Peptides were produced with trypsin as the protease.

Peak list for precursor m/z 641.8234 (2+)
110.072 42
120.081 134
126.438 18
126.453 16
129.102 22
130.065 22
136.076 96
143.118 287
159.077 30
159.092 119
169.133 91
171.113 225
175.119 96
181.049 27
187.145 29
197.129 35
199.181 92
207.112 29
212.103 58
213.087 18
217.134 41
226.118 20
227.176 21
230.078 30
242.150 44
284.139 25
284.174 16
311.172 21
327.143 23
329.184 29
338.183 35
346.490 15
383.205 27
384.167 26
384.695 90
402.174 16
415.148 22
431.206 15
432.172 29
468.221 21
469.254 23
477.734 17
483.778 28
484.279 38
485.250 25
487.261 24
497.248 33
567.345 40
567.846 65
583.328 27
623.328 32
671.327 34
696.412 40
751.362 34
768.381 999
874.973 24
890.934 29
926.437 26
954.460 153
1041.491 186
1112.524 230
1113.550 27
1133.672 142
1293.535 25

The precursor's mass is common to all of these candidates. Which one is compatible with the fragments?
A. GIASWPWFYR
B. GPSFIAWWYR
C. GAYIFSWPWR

A

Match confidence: very high, 99%
Peak labels: 120.081 immonium F, 136.076 immonium Y, 143.118 a(2), 159.077 int(AS), 159.092 immonium W, 171.113 b(2), 175.119 y(1), 242.150 b(3), 284.139 int(WP), 311.172 b(4)-H2O, 329.184 b(4), 338.183 y(2), 384.695 y(5)^2+, 431.206 int(PWF), 468.221 y(3)-NH3, 477.734 y(6)^2+, 485.250 y(3), 497.248 b(5)-H2O, 671.327 y(4), 751.362 y(5)-NH3, 768.381 y(5), 954.460 y(6), 1041.491 y(7), 1112.524 y(8)